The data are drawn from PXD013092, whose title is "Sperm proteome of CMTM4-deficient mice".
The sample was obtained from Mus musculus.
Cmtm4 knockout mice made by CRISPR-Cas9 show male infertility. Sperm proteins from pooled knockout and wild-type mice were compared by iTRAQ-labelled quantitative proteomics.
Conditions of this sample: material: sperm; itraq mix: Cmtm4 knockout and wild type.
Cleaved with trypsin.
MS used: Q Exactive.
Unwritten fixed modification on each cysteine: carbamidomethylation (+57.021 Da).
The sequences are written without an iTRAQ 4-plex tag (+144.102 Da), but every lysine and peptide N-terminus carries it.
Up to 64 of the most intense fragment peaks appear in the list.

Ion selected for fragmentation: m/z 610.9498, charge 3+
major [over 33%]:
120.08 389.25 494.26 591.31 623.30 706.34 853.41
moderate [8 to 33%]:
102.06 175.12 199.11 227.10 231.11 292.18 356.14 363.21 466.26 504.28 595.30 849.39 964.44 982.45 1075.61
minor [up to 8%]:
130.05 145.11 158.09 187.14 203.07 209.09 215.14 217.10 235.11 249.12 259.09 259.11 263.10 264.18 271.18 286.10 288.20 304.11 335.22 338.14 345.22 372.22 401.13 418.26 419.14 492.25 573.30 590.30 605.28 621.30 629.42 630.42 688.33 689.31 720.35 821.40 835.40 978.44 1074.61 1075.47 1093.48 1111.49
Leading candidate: FAMEPEEFDSDTLR (almost certain)
PTMs: only the fixed ones
Calculated monoisotopic mass: 1829.8264 Da
Backbone bonds with an ion: 13 of 13
From protein: Protein disulfide-isomerase A4 (Pdia4, P08003)
Protein positions: 479-492
Species: Mus musculus
Order taken from the database: none
Fragment ions: {"102.06": "imm. E", "120.08": "imm. F", "145.11": "whole tag", "158.09": "y1-NH3", "175.12": "y1", "187.14": "int TL-CO", "199.11": "int EP-CO", "203.07": "int DS", "209.09": "int EP-H2O", "215.14": "int TL", "227.10": "int EP", "235.11": "int FD-CO", "259.09": "int EE", "263.10": "int FD", "264.18": "a1", "271.18": "y2-NH3", "286.10": "int SDT-H2O", "288.20": "y2", "292.18": "b1", "304.11": "int SDT", "335.22": "a2", "338.14": "int EPE-H2O", "356.14": "int EPE", "363.21": "b2", "372.22": "y3-NH3", "389.25": "y3", "419.14": "int DSDT", "466.26": "a3", "494.26": "b3", "504.28": "y4", "573.30": "y5-H2O", "591.31": "y5", "595.30": "a4", "623.30": "b4", "688.33": "y6-H2O", "689.31": "y6-NH3", "706.34": "y6", "720.35": "b5", "821.40": "a6", "835.40": "y7-H2O", "849.39": "b6", "853.41": "y7", "964.44": "y8-H2O", "978.44": "b7", "982.45": "y8", "1093.48": "y9-H2O", "1111.49": "y9"}